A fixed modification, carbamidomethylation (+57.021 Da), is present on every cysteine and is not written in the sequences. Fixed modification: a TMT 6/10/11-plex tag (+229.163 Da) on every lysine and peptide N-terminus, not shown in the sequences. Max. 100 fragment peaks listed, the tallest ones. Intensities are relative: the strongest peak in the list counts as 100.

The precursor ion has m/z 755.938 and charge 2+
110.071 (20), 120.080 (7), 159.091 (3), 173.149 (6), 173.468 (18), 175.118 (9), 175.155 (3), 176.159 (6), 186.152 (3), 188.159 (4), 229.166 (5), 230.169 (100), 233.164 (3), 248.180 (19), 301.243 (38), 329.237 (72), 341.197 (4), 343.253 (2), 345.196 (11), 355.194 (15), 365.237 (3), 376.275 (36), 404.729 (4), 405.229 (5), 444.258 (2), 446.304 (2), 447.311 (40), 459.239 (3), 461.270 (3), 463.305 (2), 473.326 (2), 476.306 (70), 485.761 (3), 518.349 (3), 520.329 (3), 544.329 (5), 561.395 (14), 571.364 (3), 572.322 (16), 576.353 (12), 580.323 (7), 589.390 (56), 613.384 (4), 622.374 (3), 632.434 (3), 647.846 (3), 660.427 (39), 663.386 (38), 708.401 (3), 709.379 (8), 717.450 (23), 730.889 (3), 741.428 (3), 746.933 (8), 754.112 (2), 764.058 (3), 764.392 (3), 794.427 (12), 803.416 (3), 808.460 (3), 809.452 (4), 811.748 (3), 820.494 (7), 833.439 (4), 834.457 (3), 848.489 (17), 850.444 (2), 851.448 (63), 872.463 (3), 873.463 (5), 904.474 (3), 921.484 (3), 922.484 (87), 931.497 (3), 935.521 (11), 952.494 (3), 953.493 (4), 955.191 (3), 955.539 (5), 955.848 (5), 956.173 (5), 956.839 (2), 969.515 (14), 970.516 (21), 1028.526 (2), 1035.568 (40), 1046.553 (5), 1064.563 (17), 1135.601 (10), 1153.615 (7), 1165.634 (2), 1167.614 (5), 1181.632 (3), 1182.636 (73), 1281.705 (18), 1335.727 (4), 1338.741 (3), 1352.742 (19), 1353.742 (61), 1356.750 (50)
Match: VFIAGMSEAK
Confidence in the match: confident, 99%
Modifications: only the fixed ones | Chemical formula: C63[13C]8H117N13[15N]2O18S | Monoisotopic mass: 1509.8631 Da | Intensity explained: 64% | Bonds covered: 9 of 9 | Protein's organism: Chaetomium thermophilum | Observed mass: 1509.861 Da | Order not fixed by the main ion series: none
Fragment assignments: 230.169 is intact tag, 922.484 is y7, 1182.636 is y9, 329.237 is b1, 476.306 is b2, 851.448 is y6, 589.390 is b3, 1035.568 is y8, 447.311 is y2, 660.427 is b4, 301.243 is a1, 663.386 is y4, 376.275 is y1, 717.450 is b5, 1064.563 is b8, 848.489 is b6, 561.395 is a3, 794.427 is y5, 576.353 is y3, 935.521 is b7, 1135.601 is b9, 746.933 is prec-H2O 2+, 120.080 is immonium F, 820.494 is a6, 1046.553 is b8-H2O, 833.439 is y6-H2O, 904.474 is y7-H2O, 632.434 is a4

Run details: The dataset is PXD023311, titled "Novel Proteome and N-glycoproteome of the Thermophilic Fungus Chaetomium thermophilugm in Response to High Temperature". The material is from Thermochaetoides thermophila. Experimental condition: strain: CGMCC 3.17990; material: mycelium; medium: CCM medium; time: 3 days growth; temperature: 30, 50 and 55 °C mixed in one TMT set; fraction: 17. Proteolysis: trypsin. Mass spectrometer: Q Exactive Plus. Fragmentation method: HCD.